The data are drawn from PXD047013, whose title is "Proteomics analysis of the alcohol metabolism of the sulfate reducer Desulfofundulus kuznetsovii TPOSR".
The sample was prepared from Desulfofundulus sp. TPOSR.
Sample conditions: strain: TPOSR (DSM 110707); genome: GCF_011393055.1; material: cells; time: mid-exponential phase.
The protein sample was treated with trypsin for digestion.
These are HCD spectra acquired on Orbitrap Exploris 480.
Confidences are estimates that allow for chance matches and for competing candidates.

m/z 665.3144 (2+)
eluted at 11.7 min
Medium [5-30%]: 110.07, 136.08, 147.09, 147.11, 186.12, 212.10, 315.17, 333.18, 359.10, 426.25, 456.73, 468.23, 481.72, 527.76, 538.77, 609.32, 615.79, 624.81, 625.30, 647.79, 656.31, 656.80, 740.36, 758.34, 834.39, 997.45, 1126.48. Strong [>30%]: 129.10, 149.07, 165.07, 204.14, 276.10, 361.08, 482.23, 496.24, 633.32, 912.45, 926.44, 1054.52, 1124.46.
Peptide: M(+15.99)QKGEMLYEGK (confidence 99%)
Mods: oxidation on M1
Formula: C56H92N14O19S2
Monoisotopic mass: 1328.6105 Da
Mass error: +2.8 ppm
Cleavages seen: 8 of 10
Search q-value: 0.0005
Protein match: Phosphoribosylaminoimidazole-succinocarboxamide synthase (purC, A0A1M6IVI9)
Location: 1-11
Precursor neutral mass: 1328.614 Da
Order taken from the database: M1-Q2, G4-E5
Peak annotations: y_1 147.11; y_2 204.14; y_3 333.18; y_4 496.24; y_5 609.32; y_6 740.36; y_8 926.44; y_9 1054.52; y_9(2+) 527.76; b_2 276.10; b_7 834.39; b_8 997.45; b_9 1126.48; y_1-H2O 129.10; y_2-H2O 186.12; y_3-H2O 315.17; b_2-CH4SO 212.10; prec-CH4SO(2+) 633.32; prec-H2O(2+) 656.31; prec-NH3(2+) 656.80; imm. Y 136.08